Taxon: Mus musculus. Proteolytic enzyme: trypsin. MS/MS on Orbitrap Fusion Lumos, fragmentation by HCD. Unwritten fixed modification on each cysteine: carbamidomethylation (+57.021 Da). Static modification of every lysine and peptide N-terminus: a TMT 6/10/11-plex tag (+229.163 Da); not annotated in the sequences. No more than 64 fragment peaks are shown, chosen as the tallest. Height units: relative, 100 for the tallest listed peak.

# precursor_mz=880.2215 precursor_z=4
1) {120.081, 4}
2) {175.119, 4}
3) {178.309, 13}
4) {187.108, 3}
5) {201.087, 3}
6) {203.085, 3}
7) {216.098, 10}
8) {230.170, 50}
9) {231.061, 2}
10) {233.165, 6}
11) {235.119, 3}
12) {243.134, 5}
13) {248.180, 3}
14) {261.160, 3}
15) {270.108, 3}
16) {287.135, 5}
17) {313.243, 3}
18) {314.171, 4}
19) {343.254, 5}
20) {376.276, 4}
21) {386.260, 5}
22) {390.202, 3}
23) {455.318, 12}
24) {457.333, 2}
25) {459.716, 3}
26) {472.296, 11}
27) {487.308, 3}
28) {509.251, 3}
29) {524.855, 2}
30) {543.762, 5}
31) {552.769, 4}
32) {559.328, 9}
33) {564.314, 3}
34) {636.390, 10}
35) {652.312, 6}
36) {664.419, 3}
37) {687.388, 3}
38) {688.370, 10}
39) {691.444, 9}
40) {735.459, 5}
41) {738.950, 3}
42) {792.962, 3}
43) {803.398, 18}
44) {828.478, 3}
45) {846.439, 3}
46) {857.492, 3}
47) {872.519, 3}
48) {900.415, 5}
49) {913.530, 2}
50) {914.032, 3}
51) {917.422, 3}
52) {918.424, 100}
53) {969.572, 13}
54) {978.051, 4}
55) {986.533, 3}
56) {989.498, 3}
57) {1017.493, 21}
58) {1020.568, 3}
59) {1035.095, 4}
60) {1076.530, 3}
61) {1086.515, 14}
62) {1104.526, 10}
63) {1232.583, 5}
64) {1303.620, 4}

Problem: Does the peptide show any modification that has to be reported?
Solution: No.

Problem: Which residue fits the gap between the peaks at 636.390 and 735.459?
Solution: The two peaks differ by 99.069; this matches valine (V), residue mass 99.068.

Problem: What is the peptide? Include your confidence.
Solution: LESEDDVSQAFLEAVAEEKPHVKPY
Match probability: 0.99

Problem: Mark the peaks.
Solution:
ion	m/z
b6	918.424
cleaved tag	230.170
b7	1017.493
b5	803.398
b8-H2O	1086.515
y6	969.572
internal-KP	455.318
b2	472.296
b4	688.370
internal-SQ	216.098
y3	636.390
b8	1104.526
b3	559.328
internal-KPHV	691.444
internal-FL-CO	233.165
b1	343.254
b9	1232.583
internal-LE	243.134
b6-H2O	900.415
y4	735.459
internal-SQA	287.135
imm. F	120.081
b10	1303.620
internal-LEA	314.171
y13^2	978.051
y5	872.519
y12^2 isotope	914.032
internal-PH	235.119
internal-FL	261.160
internal-EA	201.087
internal-AEEK	687.388
internal-VS	187.108
a7	989.498
y9^2	792.962
internal-EK	487.308
y10^2	828.478
internal-FLE	390.202
a8	1076.530
internal-VK	457.333
internal-DD	231.061
y12^2	913.530

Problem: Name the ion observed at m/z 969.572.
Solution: m/z 969.572, ion y6, the last 6 residues (PHVKPY), charge 1+.